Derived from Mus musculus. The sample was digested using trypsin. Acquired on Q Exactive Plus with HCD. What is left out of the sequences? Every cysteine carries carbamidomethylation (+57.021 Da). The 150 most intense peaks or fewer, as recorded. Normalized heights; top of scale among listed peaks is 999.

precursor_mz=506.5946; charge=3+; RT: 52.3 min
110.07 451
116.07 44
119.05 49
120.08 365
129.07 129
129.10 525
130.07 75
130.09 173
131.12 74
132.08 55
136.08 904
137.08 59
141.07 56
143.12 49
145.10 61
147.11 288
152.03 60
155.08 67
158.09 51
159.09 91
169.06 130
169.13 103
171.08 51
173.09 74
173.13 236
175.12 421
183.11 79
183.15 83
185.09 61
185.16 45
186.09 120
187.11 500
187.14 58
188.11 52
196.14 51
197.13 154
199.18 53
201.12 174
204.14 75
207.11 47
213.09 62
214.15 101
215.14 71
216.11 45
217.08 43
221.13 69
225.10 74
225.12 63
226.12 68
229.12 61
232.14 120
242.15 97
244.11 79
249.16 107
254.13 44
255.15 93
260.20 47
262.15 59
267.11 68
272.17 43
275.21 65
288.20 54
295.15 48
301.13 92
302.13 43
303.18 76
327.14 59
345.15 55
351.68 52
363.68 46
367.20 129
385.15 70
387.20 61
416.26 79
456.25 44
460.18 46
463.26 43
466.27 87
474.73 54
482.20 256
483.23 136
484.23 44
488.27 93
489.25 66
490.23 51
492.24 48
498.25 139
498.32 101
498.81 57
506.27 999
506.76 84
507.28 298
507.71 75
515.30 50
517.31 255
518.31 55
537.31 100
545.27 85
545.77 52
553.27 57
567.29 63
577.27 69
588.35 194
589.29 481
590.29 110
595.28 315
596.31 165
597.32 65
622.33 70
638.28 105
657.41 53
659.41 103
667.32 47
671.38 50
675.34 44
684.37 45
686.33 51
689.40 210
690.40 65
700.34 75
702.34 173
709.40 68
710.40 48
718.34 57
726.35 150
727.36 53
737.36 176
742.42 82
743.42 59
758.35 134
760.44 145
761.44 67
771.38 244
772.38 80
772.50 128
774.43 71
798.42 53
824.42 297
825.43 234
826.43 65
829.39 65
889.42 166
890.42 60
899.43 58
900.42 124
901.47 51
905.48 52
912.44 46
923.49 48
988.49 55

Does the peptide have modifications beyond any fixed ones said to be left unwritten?
None.

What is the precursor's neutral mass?
The value is 1516.762 Da, the product of (m/z − 1.00728) and 3.

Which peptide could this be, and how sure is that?
HSQELYATATLQR
Est. probability: 0.99

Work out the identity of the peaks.
imm(H) (110.07) | imm(Y) (136.08) | imm(Y) isotope (137.08) | y1-NH3 (158.09) | y1 (175.12) | b2 (225.10) | y2 (303.18) | y3 (416.26) | b4 (482.20) | y4 (517.31) | y4 isotope (518.31) | a5 (567.29) | y5 (588.35) | b5 (595.28) | y6-H2O (671.38) | y6 (689.40) | y6 isotope (690.40) | y7-H2O (742.42) | y7-H2O isotope (743.42) | b6 (758.35) | y7 (760.44) | y7 isotope (761.44) | b7 (829.39) | y8-H2O (905.48) | y8 (923.49)

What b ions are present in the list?
b2, b4, b5, b6 and b7.

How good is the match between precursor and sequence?
Calculation gives m/z 506.5951, hence an error of -0.9 ppm.

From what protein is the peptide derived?
Catenin delta-2 (Ctnnd2, O35927), residues 372 to 384.

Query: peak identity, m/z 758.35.
Assignment for m/z 758.35: b6, i.e. the first 6 residues (HSQELY), charge 1+.